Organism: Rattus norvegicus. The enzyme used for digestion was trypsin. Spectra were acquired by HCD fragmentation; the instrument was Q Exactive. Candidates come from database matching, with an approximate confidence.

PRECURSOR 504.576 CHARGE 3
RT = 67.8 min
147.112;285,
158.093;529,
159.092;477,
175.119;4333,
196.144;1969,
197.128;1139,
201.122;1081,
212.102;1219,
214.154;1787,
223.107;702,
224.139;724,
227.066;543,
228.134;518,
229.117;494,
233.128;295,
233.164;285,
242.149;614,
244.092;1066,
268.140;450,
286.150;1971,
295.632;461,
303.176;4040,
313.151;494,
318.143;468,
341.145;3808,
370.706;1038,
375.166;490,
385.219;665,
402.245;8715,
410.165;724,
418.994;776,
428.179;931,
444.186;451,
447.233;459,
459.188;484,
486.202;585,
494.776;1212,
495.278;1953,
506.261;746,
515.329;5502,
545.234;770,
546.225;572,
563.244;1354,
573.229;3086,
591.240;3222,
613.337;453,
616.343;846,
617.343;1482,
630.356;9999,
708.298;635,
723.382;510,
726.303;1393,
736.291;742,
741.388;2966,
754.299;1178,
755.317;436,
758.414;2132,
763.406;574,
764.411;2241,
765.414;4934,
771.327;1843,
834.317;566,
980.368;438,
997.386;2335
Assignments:
| m/z | ion |
|---|---|
| 158.093 | y1-NH3 |
| 175.119 | y1 |
| 201.122 | DL-CO internal |
| 212.102 | PGG internal |
| 228.134 | VQ internal |
| 229.117 | DL internal |
| 233.128 | a2 |
| 244.092 | QD internal |
| 286.150 | y2-NH3 |
| 303.176 | y2 |
| 318.143 | b3 |
| 341.145 | PGGE internal |
| 370.706 | y6-H2O^2 |
| 375.166 | b4 |
| 385.219 | y3-NH3 |
| 402.245 | y3 |
| 428.179 | PGGES internal |
| 486.202 | b5-H2O |
| 515.329 | y4 |
| 563.244 | a6 |
| 573.229 | b6-H2O |
| 591.240 | b6 |
| 630.356 | y5 |
| 726.303 | a7 |
| 736.291 | b7-H2O |
| 741.388 | y6-NH3 |
| 754.299 | b7 |
| 758.414 | y6 |
| 980.368 | b9-NH3 |
| 997.386 | b9 |
Candidate: YPGGESYQDLVQR (firm, 98%)
Modified residues: none
Monoisotopic mass: 1510.7052 Da
Cleavages seen: 9 of 12
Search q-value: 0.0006
Protein: 6-phosphofructo-2-kinase/fructose-2,6-bisphosphatase 2 (Pfkfb2, Q9JJH5)
Position in protein: 363-375
Organism: Rattus norvegicus
Observed mass: 1510.706 Da
Residues whose order the peaks leave open: Y1-G3, E5-S6